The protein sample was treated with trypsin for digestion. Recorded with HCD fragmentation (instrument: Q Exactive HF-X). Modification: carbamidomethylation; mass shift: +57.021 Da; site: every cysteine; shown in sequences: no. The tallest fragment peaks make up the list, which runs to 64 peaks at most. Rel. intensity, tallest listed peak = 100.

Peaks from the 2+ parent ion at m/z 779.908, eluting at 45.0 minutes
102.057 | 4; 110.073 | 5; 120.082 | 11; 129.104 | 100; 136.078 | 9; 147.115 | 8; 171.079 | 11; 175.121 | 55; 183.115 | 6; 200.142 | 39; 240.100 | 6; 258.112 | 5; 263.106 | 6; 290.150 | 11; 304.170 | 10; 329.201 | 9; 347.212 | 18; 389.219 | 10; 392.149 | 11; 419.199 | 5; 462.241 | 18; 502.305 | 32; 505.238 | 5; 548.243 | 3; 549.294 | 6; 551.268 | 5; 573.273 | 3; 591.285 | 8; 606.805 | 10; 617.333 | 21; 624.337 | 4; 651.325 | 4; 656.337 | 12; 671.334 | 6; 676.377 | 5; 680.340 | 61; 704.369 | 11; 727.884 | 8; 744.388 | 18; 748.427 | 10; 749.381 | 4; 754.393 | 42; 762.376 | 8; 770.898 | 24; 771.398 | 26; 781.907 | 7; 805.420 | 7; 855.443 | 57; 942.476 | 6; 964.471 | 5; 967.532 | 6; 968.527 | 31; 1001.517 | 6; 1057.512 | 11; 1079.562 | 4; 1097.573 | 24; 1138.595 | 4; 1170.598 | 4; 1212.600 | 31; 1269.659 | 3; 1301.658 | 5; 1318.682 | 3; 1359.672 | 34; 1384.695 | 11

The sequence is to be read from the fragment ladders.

Precursor m/z 779.908, charge 2+, neutral mass 1557.801 Da.

Here is the y series, read from the C-terminus and starting from water plus a proton (19.018):
y1 175.121: +156.103 = R
y2 290.150: +115.029 = D
y3 389.219: +99.069 = V
y4 502.305: +113.086 = L/I
y5 617.333: +115.028 = D
y6 754.393: +137.060 = H
y7 855.443: +101.050 = T
y8 968.527: +113.084 = L/I
y9 1097.573: +129.046 = E
y10 1212.600: +115.027 = D
y11 1359.672: +147.072 = F
From the last y ion up to MH+: 199.14 = perhaps A + K (order unknown)

b ions in order from the N-terminus, measured from a proton (1.007):
b2 200.142: +199.135 = perhaps A + K (order unknown)
b3 347.212: +147.070 = F
b4 462.241: +115.029 = D
b5 591.285: +129.044 = E
b6 704.369: +113.084 = L/I
b7 805.420: +101.051 = T
b8 942.476: +137.056 = H
b9 1057.512: +115.036 = D
b10 1170.598: +113.086 = L/I
b11 1269.659: +99.061 = V
b12 1384.695: +115.036 = D
From the last b ion up to MH+ less water: 156.10 = R

The steps fix [gap 199.135]FDELTHDLVDR, where a mass stands for residues that they leave open. L stands for leucine or isoleucine, which have the same mass.

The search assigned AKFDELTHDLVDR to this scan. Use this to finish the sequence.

AK weighs 199.132, for the gap of 199.135.
Whole peptide: calculated 1557.779 Da, measured 1557.801.

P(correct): 99%
Annotated peaks:
mz,ion
102.057,E immonium
110.073,H immonium
120.082,F immonium
175.121,y1
183.115,b2-NH3
200.142,b2
263.106,int. FD
290.150,y2
329.201,b3-H2O
347.212,b3
389.219,y3
392.149,int. FDE
462.241,b4
502.305,y4
505.238,int. FDEL
549.294,y9++
573.273,b5-H2O
591.285,b5
606.805,y10++
617.333,y5
671.334,y11-H2O++
676.377,a6
680.340,y11++
704.369,b6
744.388,y12++
754.393,y6
770.898,precursor-H2O++
771.398,precursor-NH3++
805.420,b7
855.443,y7
942.476,b8
968.527,y8
1057.512,b9
1079.562,y9-H2O
1097.573,y9
1170.598,b10
1212.600,y10
1269.659,b11
1359.672,y11
1384.695,b12